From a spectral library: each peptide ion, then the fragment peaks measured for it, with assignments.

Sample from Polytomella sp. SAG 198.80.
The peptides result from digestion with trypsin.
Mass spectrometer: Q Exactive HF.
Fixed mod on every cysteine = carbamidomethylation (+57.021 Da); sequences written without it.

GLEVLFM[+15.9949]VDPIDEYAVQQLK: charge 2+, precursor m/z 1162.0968
143.12 13 a2
171.11 29 b2
214.09 10
229.12 11 int EV
247.11 12 int M[+15.9949]V
295.11 30 int FM[+15.9949]
300.16 102 b3
342.20 17 int LEV
356.19 11 int VQQ
362.14 12 int M[+15.9949]VD
371.23 36 y3-NH3
388.26 23 y3
394.18 18 int FM[+15.9949]V
399.22 87 b4
402.21 12
408.19 21 int LFM[+15.9949]
441.20 21 int DPID
455.21 33 int PIDE
479.18 25 int DEYA
484.31 14 a5
499.29 70 y4-NH3
507.26 24
509.20 44 int FM[+15.9949]VD
512.31 20 b5
516.31 99 y4
528.27 26
591.28 27
615.38 90 y5
618.27 48 int PIDEY
660.37 34
686.42 78 y6
689.31 56 int PIDEYA
788.39 42
804.34 82
806.42 34 b7
849.48 63 y7
889.44 46
903.40 73
978.52 81 y8
1093.55 175 y9
1303.69 999 y11
1418.70 452 y12
1432.70 145
1517.77 165 y13
1601.83 165
Reliability: secure